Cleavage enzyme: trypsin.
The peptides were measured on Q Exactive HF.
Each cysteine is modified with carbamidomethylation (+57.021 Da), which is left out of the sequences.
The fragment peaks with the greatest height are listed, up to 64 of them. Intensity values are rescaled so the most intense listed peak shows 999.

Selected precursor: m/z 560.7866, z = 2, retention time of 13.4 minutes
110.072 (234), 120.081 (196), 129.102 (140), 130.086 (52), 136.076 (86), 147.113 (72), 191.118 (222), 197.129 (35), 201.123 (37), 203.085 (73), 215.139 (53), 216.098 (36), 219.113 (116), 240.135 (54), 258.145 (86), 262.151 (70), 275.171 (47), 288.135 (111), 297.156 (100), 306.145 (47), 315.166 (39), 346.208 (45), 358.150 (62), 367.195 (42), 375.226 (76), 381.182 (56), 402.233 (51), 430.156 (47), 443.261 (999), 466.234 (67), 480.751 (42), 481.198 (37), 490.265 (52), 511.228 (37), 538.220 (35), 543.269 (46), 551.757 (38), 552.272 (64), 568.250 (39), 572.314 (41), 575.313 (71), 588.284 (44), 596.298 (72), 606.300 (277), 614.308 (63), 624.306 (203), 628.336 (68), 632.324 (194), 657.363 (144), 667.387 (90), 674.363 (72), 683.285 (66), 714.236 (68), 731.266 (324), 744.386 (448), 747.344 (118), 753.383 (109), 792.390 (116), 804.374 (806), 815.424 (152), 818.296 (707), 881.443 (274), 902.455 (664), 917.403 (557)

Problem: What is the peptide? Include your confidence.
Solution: AFSASVDPAQK, secure

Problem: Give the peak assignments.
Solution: F immonium 120.081 | y1-H2O+ 129.102 | y1-NH3+ 130.086 | y1+ 147.113 | a2+ 191.118 | b2+ 219.113 | y2-NH3+ 258.145 | y2+ 275.171 | b3-H2O+ 288.135 | internal PAQ 297.156 | b3+ 306.145 | y3+ 346.208 | y4+ 443.261 | precursor-NH3++ 552.272 | y6+ 657.363 | y7+ 744.386 | y8+ 815.424 | y9+ 902.455

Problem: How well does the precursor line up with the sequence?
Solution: The expected m/z is 560.7853, making the error +2.3 ppm.

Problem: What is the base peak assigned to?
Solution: mz=443.261; ion=y4+; description=the last 4 residues (PAQK), charge 1+

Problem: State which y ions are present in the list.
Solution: y1, y2, y3, y4, y6, y7, y8 and y9.

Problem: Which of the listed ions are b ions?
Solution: b2 and b3.